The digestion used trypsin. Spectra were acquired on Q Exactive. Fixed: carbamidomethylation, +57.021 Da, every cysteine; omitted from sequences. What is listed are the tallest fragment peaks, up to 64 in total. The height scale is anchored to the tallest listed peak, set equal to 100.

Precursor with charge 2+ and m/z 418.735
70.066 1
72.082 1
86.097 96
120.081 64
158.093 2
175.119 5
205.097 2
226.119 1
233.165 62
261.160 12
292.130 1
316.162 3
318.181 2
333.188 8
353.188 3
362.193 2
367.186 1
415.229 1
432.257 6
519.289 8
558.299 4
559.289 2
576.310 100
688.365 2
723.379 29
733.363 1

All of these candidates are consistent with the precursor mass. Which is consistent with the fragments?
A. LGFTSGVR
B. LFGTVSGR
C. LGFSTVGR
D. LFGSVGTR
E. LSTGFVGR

Option D, LFGSVGTR. Totals of matched b and y ions: 5 for A, 7 for B, 6 for C, 9 for D and 3 for E.

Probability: 0.99
Annotated peaks:
| m/z | ion |
|---|---|
| 72.082 | imm(V) |
| 86.097 | imm(L/I) |
| 120.081 | imm(F) |
| 158.093 | y1-17 |
| 175.119 | y1 |
| 205.097 | int. FG |
| 233.165 | a2 |
| 261.160 | b2 |
| 292.130 | int. FGS |
| 316.162 | y3-17 |
| 318.181 | b3 |
| 333.188 | y3 |
| 353.188 | y7-18(2+) |
| 362.193 | y7(2+) |
| 415.229 | y4-17 |
| 432.257 | y4 |
| 519.289 | y5 |
| 558.299 | y6-18 |
| 559.289 | y6-17 |
| 576.310 | y6 |
| 723.379 | y7 |